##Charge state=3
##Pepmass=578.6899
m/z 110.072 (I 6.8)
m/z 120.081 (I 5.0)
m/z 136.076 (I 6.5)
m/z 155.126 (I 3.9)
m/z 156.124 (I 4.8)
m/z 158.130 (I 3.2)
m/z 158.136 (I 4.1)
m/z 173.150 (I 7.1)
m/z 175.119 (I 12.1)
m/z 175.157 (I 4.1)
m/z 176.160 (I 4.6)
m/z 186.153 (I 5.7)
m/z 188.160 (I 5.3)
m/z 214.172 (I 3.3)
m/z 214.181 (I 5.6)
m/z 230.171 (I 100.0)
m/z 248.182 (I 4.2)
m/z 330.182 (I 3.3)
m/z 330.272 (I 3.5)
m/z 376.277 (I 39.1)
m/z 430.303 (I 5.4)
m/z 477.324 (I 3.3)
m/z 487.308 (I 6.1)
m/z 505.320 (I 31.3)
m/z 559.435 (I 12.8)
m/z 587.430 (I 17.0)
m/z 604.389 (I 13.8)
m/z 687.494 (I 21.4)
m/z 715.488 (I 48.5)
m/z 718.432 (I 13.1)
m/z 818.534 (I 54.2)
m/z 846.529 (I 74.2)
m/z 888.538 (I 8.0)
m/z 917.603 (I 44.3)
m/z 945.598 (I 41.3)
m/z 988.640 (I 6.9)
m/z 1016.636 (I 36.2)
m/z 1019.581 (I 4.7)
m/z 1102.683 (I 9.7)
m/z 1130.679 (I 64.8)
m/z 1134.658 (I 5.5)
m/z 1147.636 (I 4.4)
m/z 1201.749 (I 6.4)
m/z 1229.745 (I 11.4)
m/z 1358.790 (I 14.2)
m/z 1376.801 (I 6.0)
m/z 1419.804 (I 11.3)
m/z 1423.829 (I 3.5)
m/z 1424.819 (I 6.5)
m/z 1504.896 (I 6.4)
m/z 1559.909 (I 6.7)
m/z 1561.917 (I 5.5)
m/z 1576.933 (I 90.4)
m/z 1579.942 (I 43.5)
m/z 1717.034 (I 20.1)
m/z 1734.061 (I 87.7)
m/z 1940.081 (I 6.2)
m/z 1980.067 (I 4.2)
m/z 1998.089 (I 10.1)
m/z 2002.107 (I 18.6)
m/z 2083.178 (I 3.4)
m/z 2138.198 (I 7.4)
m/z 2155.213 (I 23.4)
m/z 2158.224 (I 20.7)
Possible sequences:
  (tmt)-K(tmt)QMVANVEK(tmt)	0.99
PTMs: a TMT 6/10/11-plex tag on the N-terminus, a TMT 6/10/11-plex tag on K1 and a TMT 6/10/11-plex tag on K9 | Elemental formula: C68[13C]12H139N16[15N]3O20S | Theoretical neutral mass: 1733.0478 Da | Mass error: +0.0 ppm | Bond coverage: 8 of 8 | Organism: Homo sapiens | Measured neutral mass: 1733.048 Da
Annotation: 230.171 [intact tag] | 1734.061 [precursor+] | 846.529 [b_3+] | 1130.679 [b_6+] | 818.534 [a_3+] | 715.488 [b_2+] | 917.603 [a_4+] | 945.598 [b_4+] | 376.277 [y_1+] | 1016.636 [b_5+] | 505.320 [y_2+] | 687.494 [a_2+] | 587.430 [b_1+] | 1358.790 [b_8+] | 604.389 [y_3+] | 718.432 [y_4+] | 559.435 [a_1+] | 1229.745 [b_7+] | 1102.683 [a_6+] | 888.538 [y_6+] | 988.640 [a_5+] | 1201.749 [a_7+] | 487.308 [y_2-H2O+] | 1019.581 [y_7+] | 1147.636 [y_8+]

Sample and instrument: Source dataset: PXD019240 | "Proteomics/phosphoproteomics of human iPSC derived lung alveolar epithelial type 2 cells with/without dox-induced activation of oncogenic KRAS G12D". Sample source (organism): Homo sapiens. Experimental condition: strain: iPSC line with NKX2-1 GFP and SFTPC tdTomato reporters; material: iPSC-derived alveolar epithelial type 2 cells; genotype: doxycycline-inducible KRAS G12D in AAVS1; extract: whole proteome; tmt mix: doxycycline vs vehicle. Enzymatic digestion was performed using trypsin. The mass spectrometer used for acquisition was Q Exactive HF-X. The software merged each recognised isotope cluster into one peak at charge 1.